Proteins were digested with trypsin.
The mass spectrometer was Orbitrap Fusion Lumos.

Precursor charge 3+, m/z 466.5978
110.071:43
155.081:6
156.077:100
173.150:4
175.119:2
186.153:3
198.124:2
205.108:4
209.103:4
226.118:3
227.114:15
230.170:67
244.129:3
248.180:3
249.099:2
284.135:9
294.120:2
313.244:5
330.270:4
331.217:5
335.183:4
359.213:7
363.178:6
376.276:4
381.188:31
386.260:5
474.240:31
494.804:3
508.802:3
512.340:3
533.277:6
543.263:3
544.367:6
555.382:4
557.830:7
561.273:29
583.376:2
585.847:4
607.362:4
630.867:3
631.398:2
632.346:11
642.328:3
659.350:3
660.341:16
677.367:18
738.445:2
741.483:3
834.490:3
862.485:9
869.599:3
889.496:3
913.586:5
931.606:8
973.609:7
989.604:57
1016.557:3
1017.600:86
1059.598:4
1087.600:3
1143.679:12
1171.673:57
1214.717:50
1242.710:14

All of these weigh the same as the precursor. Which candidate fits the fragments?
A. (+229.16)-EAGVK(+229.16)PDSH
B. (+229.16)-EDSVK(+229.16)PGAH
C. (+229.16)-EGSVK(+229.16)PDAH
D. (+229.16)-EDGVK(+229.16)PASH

Candidate B.

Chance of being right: 0.99
Annotated peaks:
y1	156.08
b5	1017.60
whole tag	230.17
a5	989.60
b7	1171.67
a8	1214.72
immonium H	110.07
b2	474.24
y4	381.19
b3	561.27
b4	660.34
y2	227.11
b8	1242.71
a7	1143.68
a4	632.35
y3	284.14
b1	359.21
b6++	557.83
int(PG)	155.08
int(SVK(+229.16))	544.37
y4-H2O	363.18
a3	533.28
a1	331.22
y2-H2O	209.10
int(PGA)	226.12
int(K(+229.16)PG)	512.34
b3-H2O	543.26
b4-H2O	642.33
y5	738.45
int(K(+229.16)PGA)	583.38